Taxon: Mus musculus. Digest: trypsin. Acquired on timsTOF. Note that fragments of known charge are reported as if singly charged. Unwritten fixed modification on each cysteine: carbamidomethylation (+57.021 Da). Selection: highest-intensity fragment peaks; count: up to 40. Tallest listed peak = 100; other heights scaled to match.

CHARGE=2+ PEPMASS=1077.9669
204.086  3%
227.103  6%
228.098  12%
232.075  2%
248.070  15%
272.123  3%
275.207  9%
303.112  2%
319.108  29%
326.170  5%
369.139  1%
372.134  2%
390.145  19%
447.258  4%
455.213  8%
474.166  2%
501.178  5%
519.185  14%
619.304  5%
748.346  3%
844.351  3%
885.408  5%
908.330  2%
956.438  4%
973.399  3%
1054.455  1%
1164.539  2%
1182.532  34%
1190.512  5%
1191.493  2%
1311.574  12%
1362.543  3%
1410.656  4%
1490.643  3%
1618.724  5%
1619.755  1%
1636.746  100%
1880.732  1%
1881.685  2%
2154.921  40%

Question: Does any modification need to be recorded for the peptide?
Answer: No modifications to list.

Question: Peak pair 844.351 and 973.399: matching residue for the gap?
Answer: The spacing comes out at 129.048. That corresponds to glutamate (E), residue mass 129.043.

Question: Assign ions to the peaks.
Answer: 275.207 = y2; 447.258 = y4; 619.304 = y6; 748.346 = y7; 885.408 = y8; 956.438 = y9; 1182.532 = y11; 1311.574 = y12; 1410.656 = y13; 1636.746 = y15; 248.070 = b2; 319.108 = b3; 390.145 = b4; 519.185 = b5; 844.351 = b8; 973.399 = b9; 1880.732 = b18; 1164.539 = y11-H2O; 1618.724 = y15-H2O; 372.134 = b4-H2O; 501.178 = b5-H2O; 2154.921 = parent; 227.103 = int. EP; 232.075 = int. CA; 272.123 = int. AAE; 303.112 = int. CAA; 326.170 = int. PEV; 455.213 = int. EPEV

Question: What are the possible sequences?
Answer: {"SCAAEPEVEPEAHEGDGDKK": "very strong"}

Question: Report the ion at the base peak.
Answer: The signal at m/z 1636.746 is annotated y15: the last 15 residues (PEVEPEAHEGDGDKK), charge 1+.

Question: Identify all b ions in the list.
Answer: b2, b3, b4, b5, b8, b9 and b18.